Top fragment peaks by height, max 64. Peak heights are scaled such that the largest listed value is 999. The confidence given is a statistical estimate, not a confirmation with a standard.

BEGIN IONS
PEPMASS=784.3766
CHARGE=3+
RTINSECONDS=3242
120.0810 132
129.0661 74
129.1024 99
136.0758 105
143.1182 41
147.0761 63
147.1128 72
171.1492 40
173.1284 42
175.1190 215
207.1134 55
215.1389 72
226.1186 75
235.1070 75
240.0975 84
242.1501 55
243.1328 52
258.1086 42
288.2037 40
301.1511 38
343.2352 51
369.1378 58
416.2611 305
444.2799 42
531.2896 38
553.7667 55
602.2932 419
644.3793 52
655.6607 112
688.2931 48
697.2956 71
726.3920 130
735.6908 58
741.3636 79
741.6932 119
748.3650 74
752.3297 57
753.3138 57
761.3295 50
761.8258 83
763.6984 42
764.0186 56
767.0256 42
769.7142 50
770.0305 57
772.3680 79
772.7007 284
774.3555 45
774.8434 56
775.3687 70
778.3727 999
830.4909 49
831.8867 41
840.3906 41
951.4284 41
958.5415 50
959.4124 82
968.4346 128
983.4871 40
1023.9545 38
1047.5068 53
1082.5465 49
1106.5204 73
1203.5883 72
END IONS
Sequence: EQELQQTLQQEQSVLDQLR with a calcium ion in place of two protons (+37.947 Da); the site is not settled 40%; another sequence or form 60%
Assignments:
175.1190 y1
240.0975 b2-H2O
258.1086 b2
288.2037 y2
369.1378 b3-H2O
416.2611 y3
531.2896 y4
644.3793 y5
655.6607 y16^3
741.3636 y18^3
741.6932 y18^3 isotope
778.3727 precursor-H2O^3
958.5415 y8
1047.5068 y17^2

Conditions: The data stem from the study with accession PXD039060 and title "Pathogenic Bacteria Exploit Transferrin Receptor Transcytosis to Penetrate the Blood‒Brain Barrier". Sample species: Homo sapiens. Proteins were proteolysed with trypsin. The instrument was Q Exactive HF, and the fragmentation method was HCD.